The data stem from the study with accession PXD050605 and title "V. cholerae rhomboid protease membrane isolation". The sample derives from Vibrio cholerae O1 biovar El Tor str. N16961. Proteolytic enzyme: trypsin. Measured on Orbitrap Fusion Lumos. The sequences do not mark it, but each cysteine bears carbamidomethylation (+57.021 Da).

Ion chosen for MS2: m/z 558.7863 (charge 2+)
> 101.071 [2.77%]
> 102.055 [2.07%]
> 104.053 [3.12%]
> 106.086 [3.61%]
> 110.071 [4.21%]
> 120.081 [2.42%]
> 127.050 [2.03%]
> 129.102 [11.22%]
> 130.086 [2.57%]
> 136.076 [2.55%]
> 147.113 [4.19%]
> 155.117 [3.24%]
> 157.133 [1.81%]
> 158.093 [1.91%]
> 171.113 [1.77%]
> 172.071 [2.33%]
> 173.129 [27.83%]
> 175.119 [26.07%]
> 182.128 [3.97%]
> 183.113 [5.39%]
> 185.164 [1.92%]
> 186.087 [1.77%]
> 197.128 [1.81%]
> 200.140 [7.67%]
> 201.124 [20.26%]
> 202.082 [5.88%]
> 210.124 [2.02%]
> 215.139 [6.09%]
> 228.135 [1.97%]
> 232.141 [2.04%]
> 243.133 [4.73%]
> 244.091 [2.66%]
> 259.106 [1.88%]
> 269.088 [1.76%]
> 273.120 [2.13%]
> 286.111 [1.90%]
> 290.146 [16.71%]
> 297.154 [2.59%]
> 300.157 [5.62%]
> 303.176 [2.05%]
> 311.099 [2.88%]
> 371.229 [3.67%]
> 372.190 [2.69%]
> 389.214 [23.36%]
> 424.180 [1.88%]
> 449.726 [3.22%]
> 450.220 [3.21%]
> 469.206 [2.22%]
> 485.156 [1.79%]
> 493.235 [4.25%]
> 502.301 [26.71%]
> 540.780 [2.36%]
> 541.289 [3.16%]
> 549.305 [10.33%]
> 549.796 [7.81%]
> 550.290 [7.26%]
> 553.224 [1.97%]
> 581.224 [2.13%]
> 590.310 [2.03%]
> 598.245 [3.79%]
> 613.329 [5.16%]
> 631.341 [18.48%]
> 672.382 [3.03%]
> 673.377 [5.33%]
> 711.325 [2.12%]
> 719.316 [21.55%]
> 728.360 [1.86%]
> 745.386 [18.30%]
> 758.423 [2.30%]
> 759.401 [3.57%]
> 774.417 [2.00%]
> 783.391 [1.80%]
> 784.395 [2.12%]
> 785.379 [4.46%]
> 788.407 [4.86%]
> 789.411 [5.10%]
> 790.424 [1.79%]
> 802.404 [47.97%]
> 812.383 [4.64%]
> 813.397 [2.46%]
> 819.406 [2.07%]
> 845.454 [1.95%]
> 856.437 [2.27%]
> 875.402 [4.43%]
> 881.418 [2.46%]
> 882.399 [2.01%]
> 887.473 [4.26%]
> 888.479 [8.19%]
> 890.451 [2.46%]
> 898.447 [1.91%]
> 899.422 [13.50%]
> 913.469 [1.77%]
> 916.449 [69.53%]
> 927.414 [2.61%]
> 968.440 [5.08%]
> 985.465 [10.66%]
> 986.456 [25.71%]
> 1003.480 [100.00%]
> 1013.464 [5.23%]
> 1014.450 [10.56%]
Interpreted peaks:
175.119 → y1 +R
290.146 → y2 +D
389.214 → y3 +V
502.301 → y4 +L
631.341 → y5 +E
745.386 → y6 +N
802.404 → y7 +G
916.449 → y8 +N
1003.480 → y9 +S
201.124 → b2 +IS
372.190 → b4 +NG
728.360 → b7 +NEL
158.093 → y1-NH3
273.120 → y2-NH3
613.329 → y5-H2O
784.395 → y7-H2O
785.379 → y7-NH3
899.422 → y8-NH3
449.726 → y8-H2O(2+)
985.465 → y9-H2O
986.456 → y9-NH3
493.235 → y9-H2O(2+)
183.113 → b2-H2O
297.154 → b3-H2O
469.206 → b5-NH3
598.245 → b6-NH3
711.325 → b7-NH3
173.129 → a2
172.071 → int(NG)
202.082 → int(SN)
215.139 → int(EL-CO)
243.133 → int(EL)
244.091 → int(NE)
259.106 → int(SNG)
102.055 → imm(E)
Shortlist: {"ISNGNELVDR": "99%"}
PTMs: none | Calculated monoisotopic mass: 1115.5571 Da | Bonds covered: 9 of 9 | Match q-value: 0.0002